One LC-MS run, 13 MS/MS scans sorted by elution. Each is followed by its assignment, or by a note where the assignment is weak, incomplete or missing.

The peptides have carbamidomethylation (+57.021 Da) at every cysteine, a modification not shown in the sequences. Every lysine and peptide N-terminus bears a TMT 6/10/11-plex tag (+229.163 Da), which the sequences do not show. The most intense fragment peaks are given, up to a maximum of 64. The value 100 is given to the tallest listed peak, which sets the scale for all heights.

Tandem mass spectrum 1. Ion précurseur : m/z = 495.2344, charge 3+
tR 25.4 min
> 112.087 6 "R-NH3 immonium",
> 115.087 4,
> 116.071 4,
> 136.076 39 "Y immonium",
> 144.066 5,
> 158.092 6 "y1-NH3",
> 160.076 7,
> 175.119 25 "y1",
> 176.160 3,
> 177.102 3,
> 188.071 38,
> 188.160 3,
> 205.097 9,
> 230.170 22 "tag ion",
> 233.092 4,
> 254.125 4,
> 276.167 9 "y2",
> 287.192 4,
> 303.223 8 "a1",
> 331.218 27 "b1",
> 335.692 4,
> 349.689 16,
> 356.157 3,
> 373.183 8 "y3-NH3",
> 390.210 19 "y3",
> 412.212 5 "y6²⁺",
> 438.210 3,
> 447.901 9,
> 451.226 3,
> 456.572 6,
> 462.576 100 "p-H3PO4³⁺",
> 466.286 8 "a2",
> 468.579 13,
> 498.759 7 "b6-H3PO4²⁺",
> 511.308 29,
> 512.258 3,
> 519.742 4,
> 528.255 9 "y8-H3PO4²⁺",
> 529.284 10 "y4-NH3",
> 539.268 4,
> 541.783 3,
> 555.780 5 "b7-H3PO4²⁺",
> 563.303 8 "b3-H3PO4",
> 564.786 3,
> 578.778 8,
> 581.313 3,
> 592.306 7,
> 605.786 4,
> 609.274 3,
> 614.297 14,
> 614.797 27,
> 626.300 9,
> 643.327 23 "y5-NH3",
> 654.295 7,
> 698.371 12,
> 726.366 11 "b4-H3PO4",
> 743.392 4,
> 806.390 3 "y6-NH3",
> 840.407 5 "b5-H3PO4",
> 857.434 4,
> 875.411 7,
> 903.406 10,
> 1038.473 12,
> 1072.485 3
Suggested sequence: TYS(ph)YNRNTR
How sure: high, 99%
Not ruled out: none found
Theoretical neutral mass: 1482.6819 Da
Cleavages seen: 5 of 8

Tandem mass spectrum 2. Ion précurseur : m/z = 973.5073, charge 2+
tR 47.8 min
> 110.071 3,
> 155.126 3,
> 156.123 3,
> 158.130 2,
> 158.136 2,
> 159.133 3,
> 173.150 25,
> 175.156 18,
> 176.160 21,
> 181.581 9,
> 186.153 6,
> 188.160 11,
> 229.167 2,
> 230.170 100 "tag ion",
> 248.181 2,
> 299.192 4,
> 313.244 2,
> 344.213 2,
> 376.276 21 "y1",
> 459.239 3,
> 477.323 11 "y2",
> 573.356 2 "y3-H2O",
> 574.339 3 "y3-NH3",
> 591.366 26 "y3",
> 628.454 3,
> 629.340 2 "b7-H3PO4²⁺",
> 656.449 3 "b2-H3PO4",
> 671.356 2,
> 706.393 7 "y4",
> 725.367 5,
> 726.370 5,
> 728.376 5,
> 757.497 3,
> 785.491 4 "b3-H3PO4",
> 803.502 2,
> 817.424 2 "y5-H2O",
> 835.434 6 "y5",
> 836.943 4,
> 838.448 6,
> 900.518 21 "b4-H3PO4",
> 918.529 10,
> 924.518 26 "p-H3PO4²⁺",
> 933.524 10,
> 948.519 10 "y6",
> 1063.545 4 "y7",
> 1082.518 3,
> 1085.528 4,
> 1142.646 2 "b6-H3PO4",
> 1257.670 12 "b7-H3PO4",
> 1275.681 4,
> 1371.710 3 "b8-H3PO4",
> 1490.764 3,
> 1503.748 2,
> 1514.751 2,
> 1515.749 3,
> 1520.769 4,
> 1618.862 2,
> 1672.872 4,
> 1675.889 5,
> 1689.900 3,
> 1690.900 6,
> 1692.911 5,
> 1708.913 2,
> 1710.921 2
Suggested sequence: S(ph)KEDIEDNTK
How sure: high, 99%
Not ruled out: none found
Theoretical neutral mass: 1945.0014 Da
Cleavages seen: 7 of 9
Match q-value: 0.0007

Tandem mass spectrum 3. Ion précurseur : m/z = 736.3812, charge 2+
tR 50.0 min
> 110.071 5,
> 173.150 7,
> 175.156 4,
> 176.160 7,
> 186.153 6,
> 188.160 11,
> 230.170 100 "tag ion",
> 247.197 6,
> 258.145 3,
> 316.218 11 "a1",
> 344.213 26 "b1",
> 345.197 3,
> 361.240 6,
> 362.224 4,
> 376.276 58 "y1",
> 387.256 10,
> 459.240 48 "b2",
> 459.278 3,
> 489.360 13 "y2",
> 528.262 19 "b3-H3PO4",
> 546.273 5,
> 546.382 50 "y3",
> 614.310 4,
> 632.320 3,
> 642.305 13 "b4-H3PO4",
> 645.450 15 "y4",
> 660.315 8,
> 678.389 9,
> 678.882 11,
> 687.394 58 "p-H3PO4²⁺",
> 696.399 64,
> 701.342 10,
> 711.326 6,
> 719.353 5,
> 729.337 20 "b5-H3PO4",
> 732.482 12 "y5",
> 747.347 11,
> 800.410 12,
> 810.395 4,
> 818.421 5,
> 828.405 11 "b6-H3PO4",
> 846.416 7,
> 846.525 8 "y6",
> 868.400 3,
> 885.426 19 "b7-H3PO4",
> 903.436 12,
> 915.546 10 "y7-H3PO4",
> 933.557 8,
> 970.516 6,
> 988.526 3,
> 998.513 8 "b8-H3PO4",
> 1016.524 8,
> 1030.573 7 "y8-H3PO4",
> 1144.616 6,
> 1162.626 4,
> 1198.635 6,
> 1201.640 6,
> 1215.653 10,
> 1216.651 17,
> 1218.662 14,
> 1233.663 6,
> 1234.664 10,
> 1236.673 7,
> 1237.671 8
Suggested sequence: NDS(ph)NSVGIK
How sure: medium, 70%
Not ruled out: NDSNS(ph)VGIK, very low, 25%
Too few site-determining ions to place the modification firmly.

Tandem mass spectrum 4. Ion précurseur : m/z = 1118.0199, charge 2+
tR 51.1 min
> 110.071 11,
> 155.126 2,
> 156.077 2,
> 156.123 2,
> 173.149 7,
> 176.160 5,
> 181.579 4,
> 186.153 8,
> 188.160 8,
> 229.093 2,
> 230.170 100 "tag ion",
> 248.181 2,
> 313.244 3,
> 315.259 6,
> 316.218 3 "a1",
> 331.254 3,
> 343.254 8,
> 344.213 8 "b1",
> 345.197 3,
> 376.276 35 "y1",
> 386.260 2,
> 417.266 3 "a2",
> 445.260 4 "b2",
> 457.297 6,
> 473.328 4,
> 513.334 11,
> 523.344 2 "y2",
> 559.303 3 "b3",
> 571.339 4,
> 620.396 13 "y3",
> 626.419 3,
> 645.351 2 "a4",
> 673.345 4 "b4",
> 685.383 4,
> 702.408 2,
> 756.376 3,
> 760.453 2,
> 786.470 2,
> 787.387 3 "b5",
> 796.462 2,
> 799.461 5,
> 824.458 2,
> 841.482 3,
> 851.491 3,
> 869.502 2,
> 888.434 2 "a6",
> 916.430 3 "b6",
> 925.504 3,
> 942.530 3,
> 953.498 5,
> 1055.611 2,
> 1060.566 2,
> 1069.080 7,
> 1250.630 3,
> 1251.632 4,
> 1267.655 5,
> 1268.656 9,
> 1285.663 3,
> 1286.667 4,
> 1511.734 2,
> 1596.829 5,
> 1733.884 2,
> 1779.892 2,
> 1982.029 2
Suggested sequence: NTNNNETSNDTT(ph)PFK
How sure: low, 45%
Not ruled out: NTNNNET(ph)SNDTTPFK, very low, 20%; NTNNNETS(ph)NDTTPFK, very low, 20%; NTNNNETSNDT(ph)TPFK, very low, 15%
Too few site-determining ions to place the modification firmly.

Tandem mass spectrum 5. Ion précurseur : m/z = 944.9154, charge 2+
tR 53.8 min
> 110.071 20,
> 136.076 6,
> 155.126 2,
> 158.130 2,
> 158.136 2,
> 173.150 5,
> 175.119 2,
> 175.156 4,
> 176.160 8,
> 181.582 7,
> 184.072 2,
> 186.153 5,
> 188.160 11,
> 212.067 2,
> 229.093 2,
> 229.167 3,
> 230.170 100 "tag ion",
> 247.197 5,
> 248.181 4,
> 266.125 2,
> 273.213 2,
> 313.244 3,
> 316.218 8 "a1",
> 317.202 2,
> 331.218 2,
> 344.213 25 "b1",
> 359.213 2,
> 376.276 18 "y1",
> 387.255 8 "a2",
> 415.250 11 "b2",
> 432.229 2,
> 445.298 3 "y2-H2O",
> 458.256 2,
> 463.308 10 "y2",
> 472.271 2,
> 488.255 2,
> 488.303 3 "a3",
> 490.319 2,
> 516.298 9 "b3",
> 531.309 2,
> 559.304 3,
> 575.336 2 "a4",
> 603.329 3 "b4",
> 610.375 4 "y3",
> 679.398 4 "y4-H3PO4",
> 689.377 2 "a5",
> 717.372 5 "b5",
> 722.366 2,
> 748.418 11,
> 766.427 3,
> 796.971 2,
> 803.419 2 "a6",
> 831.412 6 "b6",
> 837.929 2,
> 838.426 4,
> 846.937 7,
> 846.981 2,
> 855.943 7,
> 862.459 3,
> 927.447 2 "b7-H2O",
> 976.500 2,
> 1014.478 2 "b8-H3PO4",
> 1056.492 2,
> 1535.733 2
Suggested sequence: NATSNNNS(ph)S(ph)FSK
How sure: high, 98%
Not ruled out: none found
Theoretical neutral mass: 1887.8171 Da
Cleavages seen: 9 of 11
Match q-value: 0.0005

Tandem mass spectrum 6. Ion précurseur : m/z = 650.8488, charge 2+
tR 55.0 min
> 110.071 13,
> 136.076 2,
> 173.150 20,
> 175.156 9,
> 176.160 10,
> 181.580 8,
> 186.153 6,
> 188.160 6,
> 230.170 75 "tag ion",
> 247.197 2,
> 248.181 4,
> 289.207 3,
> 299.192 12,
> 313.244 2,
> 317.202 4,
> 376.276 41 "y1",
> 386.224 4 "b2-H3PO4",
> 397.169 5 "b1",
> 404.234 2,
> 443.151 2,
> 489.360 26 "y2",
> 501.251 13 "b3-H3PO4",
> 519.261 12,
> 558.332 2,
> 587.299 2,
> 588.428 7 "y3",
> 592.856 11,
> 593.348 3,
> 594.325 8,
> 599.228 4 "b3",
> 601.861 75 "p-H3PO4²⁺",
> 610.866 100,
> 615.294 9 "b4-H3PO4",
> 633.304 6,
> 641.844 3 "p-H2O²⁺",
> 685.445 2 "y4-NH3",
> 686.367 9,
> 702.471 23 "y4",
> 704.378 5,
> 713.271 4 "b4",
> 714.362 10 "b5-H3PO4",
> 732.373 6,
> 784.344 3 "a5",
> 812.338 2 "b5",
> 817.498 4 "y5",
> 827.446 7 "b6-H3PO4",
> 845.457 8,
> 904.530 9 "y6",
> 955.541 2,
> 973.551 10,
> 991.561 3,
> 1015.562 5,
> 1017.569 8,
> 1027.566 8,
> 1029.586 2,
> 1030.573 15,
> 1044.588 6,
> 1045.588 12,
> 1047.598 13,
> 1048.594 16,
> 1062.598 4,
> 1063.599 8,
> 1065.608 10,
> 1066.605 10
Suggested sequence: S(ph)SDNVLK
How sure: fairly high, 95%
Not ruled out: none found
Theoretical neutral mass: 1299.6841 Da
Cleavages seen: 6 of 6
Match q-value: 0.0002

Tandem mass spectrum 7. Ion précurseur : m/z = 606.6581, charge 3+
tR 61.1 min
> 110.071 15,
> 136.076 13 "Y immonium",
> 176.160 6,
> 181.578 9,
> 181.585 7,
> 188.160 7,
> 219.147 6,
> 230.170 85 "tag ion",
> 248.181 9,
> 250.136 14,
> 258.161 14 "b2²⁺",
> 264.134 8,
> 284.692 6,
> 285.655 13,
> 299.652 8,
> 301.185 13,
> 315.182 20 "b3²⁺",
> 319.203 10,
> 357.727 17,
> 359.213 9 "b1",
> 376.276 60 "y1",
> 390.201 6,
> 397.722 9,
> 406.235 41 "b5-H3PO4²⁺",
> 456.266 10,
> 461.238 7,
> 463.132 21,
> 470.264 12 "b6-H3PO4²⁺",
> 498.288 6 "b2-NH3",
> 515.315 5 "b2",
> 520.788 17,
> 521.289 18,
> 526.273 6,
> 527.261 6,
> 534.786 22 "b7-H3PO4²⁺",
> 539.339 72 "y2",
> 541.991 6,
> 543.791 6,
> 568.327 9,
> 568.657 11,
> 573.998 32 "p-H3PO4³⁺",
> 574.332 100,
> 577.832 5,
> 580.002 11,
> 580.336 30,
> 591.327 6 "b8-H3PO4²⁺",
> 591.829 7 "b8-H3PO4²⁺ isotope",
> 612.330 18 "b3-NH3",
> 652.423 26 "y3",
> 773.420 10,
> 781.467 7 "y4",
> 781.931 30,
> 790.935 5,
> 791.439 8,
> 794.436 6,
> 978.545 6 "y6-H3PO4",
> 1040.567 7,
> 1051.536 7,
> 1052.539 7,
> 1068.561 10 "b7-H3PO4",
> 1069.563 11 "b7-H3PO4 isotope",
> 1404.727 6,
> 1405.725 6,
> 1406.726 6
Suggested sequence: ERNLS(ph)QEIYK
How sure: high, 99%
Not ruled out: none found
Theoretical neutral mass: 1816.9490 Da
Cleavages seen: 7 of 9

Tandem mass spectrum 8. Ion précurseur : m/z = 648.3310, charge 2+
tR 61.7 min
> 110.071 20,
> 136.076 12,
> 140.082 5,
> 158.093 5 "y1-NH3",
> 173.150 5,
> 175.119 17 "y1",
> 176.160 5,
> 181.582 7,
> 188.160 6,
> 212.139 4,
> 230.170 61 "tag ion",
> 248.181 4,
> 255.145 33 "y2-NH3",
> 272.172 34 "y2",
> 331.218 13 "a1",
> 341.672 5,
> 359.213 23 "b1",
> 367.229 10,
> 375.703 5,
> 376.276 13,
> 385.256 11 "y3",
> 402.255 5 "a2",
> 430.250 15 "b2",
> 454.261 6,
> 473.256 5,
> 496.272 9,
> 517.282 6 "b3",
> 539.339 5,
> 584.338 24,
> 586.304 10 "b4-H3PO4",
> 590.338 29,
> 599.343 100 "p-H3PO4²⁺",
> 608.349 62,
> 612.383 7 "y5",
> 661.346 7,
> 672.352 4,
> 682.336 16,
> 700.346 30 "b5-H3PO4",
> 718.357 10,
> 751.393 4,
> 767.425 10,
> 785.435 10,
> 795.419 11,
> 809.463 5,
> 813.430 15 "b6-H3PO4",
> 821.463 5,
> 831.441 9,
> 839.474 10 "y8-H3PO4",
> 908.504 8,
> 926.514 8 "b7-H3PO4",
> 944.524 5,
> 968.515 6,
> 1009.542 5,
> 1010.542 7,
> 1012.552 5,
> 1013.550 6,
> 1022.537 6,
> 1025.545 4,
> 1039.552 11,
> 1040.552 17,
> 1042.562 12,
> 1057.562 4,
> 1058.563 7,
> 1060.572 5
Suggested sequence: EASS(ph)NILPR
How sure: fairly high, 95%
Not ruled out: none found
Theoretical neutral mass: 1294.6485 Da
Cleavages seen: 7 of 8
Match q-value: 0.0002

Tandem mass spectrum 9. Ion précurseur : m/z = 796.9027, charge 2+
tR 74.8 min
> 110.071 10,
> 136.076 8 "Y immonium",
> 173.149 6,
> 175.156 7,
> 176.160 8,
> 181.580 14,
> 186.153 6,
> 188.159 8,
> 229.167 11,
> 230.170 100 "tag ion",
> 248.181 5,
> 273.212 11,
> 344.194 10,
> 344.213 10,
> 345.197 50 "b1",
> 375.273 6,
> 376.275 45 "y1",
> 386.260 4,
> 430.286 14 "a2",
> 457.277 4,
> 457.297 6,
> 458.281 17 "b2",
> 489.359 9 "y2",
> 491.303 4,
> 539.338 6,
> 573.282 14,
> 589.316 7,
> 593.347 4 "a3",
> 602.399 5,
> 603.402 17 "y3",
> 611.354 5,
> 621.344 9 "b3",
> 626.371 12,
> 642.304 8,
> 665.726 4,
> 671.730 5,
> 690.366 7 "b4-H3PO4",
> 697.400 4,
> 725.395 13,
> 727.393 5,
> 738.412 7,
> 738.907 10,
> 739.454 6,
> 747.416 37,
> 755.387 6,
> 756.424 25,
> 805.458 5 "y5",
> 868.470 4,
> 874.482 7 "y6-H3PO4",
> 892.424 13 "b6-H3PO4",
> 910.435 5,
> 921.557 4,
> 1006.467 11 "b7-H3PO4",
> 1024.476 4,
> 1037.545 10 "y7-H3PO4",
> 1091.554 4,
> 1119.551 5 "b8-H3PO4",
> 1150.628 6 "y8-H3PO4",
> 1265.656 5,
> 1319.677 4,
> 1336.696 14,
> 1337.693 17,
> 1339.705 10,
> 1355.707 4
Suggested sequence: DIYS(ph)SDNIK
How sure: fairly high, 95%
Not ruled out: none found
Theoretical neutral mass: 1591.7900 Da
Cleavages seen: 7 of 8

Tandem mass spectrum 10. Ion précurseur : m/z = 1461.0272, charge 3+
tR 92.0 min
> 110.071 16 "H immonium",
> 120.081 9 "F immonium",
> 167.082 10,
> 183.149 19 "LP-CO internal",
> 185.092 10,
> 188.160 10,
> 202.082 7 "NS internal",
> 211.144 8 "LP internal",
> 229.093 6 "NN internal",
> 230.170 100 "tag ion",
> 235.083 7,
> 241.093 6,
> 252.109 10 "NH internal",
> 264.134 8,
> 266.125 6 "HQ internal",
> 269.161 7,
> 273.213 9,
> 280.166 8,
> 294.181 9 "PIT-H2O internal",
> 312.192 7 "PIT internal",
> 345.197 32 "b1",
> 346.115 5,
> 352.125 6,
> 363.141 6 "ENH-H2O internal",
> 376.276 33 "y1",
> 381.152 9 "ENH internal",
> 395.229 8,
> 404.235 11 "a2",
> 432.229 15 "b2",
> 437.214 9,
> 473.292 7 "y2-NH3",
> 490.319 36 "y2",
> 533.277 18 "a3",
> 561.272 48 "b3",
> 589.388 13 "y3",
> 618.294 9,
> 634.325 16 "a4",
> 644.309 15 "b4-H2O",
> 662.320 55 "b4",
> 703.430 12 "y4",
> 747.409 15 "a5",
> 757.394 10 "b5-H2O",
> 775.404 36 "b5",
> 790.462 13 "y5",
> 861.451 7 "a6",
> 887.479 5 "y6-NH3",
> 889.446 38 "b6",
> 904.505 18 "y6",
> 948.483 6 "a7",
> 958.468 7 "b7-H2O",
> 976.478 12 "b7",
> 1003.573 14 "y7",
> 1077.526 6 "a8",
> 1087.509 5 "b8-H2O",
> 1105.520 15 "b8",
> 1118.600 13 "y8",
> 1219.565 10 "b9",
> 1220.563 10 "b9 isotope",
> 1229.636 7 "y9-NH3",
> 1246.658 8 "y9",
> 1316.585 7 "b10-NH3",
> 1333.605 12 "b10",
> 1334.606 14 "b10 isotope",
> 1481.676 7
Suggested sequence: DSETLNSENNFVQGNSLPS(ph)PITTENHQDVNSNVNK
How sure: low, 55%
Not ruled out: DSETLNSENNFVQGNS(ph)LPSPITTENHQDVNSNVNK, very low, 15%; DSETLNSENNFVQGNSLPSPIT(ph)TENHQDVNSNVNK, very low, 15%; DSETLNSENNFVQGNSLPSPITT(ph)ENHQDVNSNVNK, very low, 10%
Too few site-determining ions to place the modification firmly.

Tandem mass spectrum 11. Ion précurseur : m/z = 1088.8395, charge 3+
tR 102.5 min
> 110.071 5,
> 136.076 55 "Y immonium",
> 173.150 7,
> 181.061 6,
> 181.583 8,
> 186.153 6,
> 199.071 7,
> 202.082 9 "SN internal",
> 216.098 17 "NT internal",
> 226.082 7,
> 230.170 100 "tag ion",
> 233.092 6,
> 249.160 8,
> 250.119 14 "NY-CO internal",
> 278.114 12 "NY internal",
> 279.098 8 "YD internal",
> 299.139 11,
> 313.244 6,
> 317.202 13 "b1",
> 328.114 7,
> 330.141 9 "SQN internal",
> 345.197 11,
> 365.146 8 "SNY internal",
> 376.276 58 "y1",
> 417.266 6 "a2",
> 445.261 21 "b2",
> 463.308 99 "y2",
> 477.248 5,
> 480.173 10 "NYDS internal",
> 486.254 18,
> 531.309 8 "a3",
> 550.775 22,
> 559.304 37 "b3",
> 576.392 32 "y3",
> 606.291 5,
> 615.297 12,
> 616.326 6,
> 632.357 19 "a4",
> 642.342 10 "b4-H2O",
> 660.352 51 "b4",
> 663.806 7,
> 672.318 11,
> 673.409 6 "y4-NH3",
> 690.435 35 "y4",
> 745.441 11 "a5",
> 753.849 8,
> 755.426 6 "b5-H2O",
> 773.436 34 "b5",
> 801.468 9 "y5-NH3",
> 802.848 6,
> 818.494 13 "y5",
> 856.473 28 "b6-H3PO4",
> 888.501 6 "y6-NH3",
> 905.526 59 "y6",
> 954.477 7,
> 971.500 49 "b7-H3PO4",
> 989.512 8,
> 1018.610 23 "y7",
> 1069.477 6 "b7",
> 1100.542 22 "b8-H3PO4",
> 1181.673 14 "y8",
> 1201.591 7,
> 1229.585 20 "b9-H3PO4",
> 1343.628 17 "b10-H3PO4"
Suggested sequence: SQNTLT(ph)DEENYDSNYYISQNISK
How sure: high, 99%
Not ruled out: none found
Theoretical neutral mass: 3263.4913 Da
Cleavages seen: 14 of 22
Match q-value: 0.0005

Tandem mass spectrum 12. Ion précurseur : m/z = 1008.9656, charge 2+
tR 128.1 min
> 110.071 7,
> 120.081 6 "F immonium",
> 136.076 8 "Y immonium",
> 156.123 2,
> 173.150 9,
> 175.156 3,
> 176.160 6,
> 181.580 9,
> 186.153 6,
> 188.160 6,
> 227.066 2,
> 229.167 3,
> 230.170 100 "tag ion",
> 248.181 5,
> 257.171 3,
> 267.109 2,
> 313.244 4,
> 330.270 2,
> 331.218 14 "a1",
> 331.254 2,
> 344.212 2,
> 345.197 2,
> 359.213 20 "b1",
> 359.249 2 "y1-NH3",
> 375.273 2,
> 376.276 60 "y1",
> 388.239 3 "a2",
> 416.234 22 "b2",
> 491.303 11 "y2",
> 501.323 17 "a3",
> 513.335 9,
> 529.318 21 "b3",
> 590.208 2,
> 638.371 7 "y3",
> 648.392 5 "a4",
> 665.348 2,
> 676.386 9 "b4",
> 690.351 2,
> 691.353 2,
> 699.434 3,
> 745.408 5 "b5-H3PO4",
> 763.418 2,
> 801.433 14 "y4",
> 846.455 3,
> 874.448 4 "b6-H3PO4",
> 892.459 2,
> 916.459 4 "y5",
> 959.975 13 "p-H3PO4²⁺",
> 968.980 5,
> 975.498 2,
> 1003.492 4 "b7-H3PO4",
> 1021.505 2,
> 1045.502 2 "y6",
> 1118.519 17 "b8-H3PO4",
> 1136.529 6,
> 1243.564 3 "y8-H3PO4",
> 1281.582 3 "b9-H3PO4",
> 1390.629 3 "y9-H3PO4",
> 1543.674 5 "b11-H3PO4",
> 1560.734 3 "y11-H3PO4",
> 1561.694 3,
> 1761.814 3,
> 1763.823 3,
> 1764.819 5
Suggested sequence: EGLFS(ph)EEDYFDK
How sure: high, 99%
Not ruled out: none found
Theoretical neutral mass: 2015.9171 Da
Cleavages seen: 10 of 11

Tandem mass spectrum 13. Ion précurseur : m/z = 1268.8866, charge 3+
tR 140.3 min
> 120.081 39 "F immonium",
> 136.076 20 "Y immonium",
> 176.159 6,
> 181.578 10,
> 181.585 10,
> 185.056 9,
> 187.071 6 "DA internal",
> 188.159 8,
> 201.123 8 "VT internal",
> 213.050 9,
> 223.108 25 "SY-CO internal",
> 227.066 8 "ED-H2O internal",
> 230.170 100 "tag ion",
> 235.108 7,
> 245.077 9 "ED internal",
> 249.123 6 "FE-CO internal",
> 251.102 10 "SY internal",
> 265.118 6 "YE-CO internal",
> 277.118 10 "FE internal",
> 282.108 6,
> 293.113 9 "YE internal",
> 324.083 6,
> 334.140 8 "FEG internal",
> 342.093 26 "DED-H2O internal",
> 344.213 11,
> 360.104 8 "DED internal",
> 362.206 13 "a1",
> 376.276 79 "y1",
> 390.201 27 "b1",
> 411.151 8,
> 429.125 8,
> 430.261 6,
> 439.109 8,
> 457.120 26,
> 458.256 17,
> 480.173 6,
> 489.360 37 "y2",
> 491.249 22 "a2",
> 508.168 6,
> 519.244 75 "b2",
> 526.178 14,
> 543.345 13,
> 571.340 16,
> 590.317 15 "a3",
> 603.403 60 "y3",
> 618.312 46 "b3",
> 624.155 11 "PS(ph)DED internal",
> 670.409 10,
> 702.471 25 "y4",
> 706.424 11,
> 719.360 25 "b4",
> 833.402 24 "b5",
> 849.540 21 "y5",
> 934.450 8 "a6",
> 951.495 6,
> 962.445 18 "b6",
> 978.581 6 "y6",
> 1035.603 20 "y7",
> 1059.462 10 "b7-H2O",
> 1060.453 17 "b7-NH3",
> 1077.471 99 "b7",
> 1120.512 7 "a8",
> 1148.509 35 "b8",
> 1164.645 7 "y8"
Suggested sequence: CEVTNEDAPS(ph)DEDISYEDDFEGEFVNLK
How sure: low, 55%
Not ruled out: CEVTNEDAPSDEDIS(ph)YEDDFEGEFVNLK, very low, 35%; CEVTNEDAPSDEDISY(ph)EDDFEGEFVNLK, very low, 10%
Too few site-determining ions to place the modification firmly.

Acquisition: Biological source: Plasmodium falciparum 3D7. The sample: strain: 3D7 DiCre PP7-HA:loxP; material: schizonts (saponin-lysed parasite pellet); medium: RPMI 1640 with Albumax II in human erythrocytes; extract: SMOAC phosphopeptide enrichment, basic reversed-phase fractionation; tmt channels: vehicle (DMSO) vs rapamycin-induced PP7 disruption, 5 each; fraction: fraction 4. The digesting enzyme was trypsin. Note that the data were acquired on Orbitrap Eclipse with HCD fragmentation.